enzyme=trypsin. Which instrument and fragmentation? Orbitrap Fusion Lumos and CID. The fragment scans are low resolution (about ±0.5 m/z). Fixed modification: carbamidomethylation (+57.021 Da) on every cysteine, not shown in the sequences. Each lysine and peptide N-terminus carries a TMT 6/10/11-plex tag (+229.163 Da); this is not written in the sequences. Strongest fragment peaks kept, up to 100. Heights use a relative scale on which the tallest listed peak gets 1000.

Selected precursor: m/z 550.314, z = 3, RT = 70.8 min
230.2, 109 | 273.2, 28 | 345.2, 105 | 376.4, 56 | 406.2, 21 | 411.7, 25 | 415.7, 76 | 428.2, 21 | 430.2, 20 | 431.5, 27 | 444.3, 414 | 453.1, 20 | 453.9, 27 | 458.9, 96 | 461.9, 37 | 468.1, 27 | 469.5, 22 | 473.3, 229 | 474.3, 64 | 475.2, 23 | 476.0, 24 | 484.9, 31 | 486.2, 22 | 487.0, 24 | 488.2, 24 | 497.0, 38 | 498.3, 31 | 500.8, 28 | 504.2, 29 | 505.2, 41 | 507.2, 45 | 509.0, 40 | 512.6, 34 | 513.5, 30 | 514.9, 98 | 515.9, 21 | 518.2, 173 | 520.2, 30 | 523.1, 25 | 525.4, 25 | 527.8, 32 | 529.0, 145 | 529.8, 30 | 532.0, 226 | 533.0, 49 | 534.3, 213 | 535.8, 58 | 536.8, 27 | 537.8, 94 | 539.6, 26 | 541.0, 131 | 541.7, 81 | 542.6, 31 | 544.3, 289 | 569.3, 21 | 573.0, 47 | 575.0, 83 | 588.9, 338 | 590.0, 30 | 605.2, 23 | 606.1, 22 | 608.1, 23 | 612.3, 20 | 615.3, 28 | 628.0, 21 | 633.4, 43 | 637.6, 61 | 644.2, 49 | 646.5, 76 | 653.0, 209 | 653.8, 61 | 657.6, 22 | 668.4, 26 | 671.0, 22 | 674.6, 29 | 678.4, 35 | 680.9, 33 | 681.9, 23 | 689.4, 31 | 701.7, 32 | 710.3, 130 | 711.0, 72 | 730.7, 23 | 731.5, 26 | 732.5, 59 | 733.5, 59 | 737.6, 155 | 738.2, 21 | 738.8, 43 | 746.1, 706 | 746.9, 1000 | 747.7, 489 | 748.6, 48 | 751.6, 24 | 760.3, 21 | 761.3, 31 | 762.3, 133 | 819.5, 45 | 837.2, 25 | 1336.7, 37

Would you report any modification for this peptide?
No reportable modification.

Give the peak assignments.
532.0 is y2 +RK | 762.3 is y4 +ET | 819.5 is y5 +G | 653.0 is y10²⁺ | 345.2 is b1 +D | 444.3 is b7²⁺ or b2 | 458.9 is y6-H2O²⁺ or y6-NH3²⁺ | 544.3 is precursor-H2O³⁺ | 533.0 is y2 iso1

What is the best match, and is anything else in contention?
DVALSDGETRK [high]

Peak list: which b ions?
b1.

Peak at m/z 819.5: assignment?
That peak, m/z 819.5, is y5: the last 5 residues (GETRK), charge 1+.

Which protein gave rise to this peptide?
Vacuolar protein sorting-associated protein 26A (Vps26a, Q6AY86), residues 15 to 25.

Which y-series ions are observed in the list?
y2, y4, y5 and y10.